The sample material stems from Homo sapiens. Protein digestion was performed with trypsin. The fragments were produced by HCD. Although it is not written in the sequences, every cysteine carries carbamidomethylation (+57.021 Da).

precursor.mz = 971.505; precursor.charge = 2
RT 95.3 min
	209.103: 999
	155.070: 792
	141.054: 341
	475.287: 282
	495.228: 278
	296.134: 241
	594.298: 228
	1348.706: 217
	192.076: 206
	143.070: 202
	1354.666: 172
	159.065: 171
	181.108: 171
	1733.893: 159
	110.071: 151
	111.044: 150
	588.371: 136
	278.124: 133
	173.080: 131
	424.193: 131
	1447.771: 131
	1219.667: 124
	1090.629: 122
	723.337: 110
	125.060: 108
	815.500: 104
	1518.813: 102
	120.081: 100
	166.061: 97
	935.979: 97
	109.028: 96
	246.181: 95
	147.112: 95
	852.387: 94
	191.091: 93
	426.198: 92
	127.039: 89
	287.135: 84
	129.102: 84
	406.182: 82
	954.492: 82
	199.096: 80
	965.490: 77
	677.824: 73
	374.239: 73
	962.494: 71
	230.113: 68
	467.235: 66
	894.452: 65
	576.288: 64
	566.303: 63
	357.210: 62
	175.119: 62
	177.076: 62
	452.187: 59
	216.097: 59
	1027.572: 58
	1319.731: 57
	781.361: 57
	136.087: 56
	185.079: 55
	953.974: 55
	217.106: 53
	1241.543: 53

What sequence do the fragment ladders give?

Precursor (2+) at m/z 971.505: neutral mass 1940.995 Da.

In the y series, reading runs from the C-terminus and begins at water plus a proton (19.018):
y1 147.112: +128.094 = K
y2 246.181: +99.069 = V
y3 374.239: +128.058 = Q
y4 475.287: +101.048 = T
y5 588.371: +113.084 = L/I
y7 815.500: +227.129 = possibly A + R, or L/I + N, or Q + V (order not shown)
y9 1090.629: +275.129 = possibly F + Q, or K + M(+15.99) (order not shown)
y10 1219.667: +129.038 = E
y11 1348.706: +129.039 = E
y12 1447.771: +99.065 = V
y13 1518.813: +71.042 = A
y15 1733.893: +215.080 = possibly N + T, or Q + S (order not shown)
The gap from the last y ion to the whole peptide (MH+) is 208.11, which corresponds to possibly A + H (order not shown)

In the b series, reading runs from the N-terminus and begins at a proton (1.007):
b2 209.103: +208.096 = possibly A + H (order not shown)
b3 296.134: +87.031 = S
b4 424.193: +128.059 = Q
b5 495.228: +71.035 = A
b6 594.298: +99.070 = V
b7 723.337: +129.039 = E
b8 852.387: +129.050 = E
b(n) 1241.543: +389.156 = residues left unassigned

Given the precursor mass, the b ion at 1241.543 and the y ion at 815.500 break bonds that are 114.03 apart: N
Given the precursor mass, the b ion at 1241.543 and the y ion at 588.371 break bonds that are 113.10 apart: L/I

What the steps support is (208.096 Da)SQAVEE(275.129 Da)NLLTQVK; they leave the rest open. Mass does not tell L from I, so L stands for either.

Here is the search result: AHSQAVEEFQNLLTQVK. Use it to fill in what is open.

AH weighs 208.096, for the gap of 208.096.
FQ weighs 275.127, for the gap of 275.129.
Whole peptide: calculated 1940.996 Da, measured 1940.995.

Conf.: 0.99
What each peak is:
| m/z | ion |
|---|---|
| 110.071 | Imm-H |
| 120.081 | Imm-F |
| 129.102 | y1-H2O |
| 147.112 | y1 |
| 181.108 | a2 |
| 191.091 | b2-H2O |
| 209.103 | b2 |
| 216.097 | internal SQ |
| 230.113 | internal TQ |
| 246.181 | y2 |
| 278.124 | b3-H2O |
| 287.135 | internal SQA |
| 296.134 | b3 |
| 357.210 | y3-NH3 |
| 374.239 | y3 |
| 406.182 | b4-H2O |
| 424.193 | b4 |
| 467.235 | a5 |
| 475.287 | y4 |
| 495.228 | b5 |
| 566.303 | a6 |
| 576.288 | b6-H2O |
| 588.371 | y5 |
| 594.298 | b6 |
| 677.824 | b12++ |
| 723.337 | b7 |
| 815.500 | y7 |
| 852.387 | b8 |
| 935.979 | y16++ |
| 962.494 | parent-H2O++ |
| 1090.629 | y9 |
| 1219.667 | y10 |
| 1241.543 | b11 |
| 1348.706 | y11 |
| 1447.771 | y12 |
| 1518.813 | y13 |
| 1733.893 | y15 |